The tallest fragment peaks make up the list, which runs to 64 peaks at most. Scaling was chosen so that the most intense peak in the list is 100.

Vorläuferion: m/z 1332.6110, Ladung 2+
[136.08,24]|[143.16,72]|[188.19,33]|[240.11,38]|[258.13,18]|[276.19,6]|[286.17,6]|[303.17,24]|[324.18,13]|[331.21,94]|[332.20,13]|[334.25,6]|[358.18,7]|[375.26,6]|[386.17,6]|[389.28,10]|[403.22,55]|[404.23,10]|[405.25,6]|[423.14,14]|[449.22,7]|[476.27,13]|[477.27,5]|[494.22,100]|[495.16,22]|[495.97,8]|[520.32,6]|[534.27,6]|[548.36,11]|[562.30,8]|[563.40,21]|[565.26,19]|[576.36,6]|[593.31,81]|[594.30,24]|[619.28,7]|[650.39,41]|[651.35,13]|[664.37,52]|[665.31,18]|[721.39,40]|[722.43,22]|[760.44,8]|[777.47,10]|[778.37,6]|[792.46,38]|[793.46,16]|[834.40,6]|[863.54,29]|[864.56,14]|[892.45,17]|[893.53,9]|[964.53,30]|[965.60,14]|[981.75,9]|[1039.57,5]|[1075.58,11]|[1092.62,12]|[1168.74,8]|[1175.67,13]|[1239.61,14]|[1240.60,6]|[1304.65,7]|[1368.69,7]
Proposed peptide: (cam)-LC(cam)YVALDFEQEM(ox)QTAAASSSLEK
Certainty: probable
Elemental formula: C113H178N28O42S2; Explained intensity: 76%; Bond coverage: 19 of 22; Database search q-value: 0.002; Species: Exaiptasia diaphana
Ions assigned:
ion	m/z
b3	494.22
b2	331.21
b4	593.31
a1	143.16
b5	664.37
y6	650.39
y7	721.39
y8	792.46
y10	964.53
y9	863.54
Y immonium	136.08
a2	303.17
b4 isotope	594.30
y7 isotope	722.43
b3 isotope	495.16
y5	563.40
a4	565.26
b5 isotope	665.31
y2-H2O	258.13
b7	892.45
y8 isotope	793.46
y10 isotope	965.60
y12	1239.61
y9 isotope	864.56
y4 or b3-H2O	476.27
y6 isotope	651.35
y11	1092.62
y11-NH3	1075.58
b6	777.47
y3	389.28
b7 isotope	893.53
b9	1168.74
b6-NH3	760.44
y13	1368.69
b6 isotope	778.37
y2	276.19
b4-NH3	576.36
y12 isotope	1240.60
b8	1039.57

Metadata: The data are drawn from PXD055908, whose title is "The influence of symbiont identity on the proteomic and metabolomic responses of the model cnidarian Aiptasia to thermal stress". Origin (species): Exaiptasia diaphana. Protease used: trypsin. Fragmentation by HCD; spectra measured on Orbitrap Fusion Lumos. Fragment tolerance: 0.5 m/z.